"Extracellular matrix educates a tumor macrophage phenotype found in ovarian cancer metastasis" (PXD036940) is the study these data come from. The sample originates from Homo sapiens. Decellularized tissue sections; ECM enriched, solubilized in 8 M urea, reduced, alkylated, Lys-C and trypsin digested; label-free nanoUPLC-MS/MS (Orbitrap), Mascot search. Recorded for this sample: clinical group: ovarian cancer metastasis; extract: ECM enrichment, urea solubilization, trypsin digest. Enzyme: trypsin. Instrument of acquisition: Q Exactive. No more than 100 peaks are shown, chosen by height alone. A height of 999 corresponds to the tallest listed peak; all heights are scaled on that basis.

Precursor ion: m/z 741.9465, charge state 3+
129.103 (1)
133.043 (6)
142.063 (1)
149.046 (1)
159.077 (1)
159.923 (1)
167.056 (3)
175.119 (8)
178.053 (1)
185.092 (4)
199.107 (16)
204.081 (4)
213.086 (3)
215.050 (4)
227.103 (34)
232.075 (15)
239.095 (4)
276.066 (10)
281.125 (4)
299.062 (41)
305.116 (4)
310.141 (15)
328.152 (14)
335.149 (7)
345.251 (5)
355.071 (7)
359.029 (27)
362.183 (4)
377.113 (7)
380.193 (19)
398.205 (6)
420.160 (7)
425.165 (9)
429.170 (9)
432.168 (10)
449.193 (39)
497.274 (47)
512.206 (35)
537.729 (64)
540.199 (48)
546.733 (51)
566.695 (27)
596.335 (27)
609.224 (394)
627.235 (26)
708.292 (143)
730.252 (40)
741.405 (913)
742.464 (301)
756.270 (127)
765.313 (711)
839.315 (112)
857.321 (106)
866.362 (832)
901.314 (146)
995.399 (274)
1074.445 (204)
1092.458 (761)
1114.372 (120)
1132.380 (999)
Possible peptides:
* AC[Carbamidomethyl]NGHSETC[Carbamidomethyl]DPETGVC[Carbamidomethyl]NC[Carbamidomethyl]R - 0.99
PTMs: carbamidomethylation on C2, carbamidomethylation on C9, carbamidomethylation on C16 and carbamidomethylation on C18
Chemical formula: C82H130N30O35S4
Share of listed intensity explained: 76%
Bonds covered: 14 of 18
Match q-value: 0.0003
Measured neutral mass: 2222.818 Da
Termini: one end was not made by the enzyme
Stretches of unproven order: A1-C2, N3-H5, C9-D10
Ions assigned: 133.043 [imm C(cam)], 159.077 [internal TG], 175.119 [y1], 185.092 [internal DP-CO], 199.107 [internal PE-CO], 204.081 [a2], 213.086 [internal DP], 227.103 [internal PE], 232.075 [b2], 276.066 [internal C[Carbamidomethyl]D], 305.116 [y4++], 310.141 [internal PET-H2O], 328.152 [internal PET], 335.149 [y2], 377.113 [internal TC[Carbamidomethyl]D], 420.160 [b8-H2O++], 432.168 [y3-NH3], 449.193 [y3], 512.206 [a5], 537.729 [y9-H2O++], 540.199 [b5], 546.733 [y9++], 566.695 [b10++], 609.224 [y4], 627.235 [b6], 708.292 [y5], 756.270 [b7], 765.313 [y6], 839.315 [b8-H2O], 857.321 [b8], 866.362 [y7], 995.399 [y8], 1074.445 [y9-H2O], 1092.458 [y9], 1114.372 [b10-H2O], 1132.380 [b10]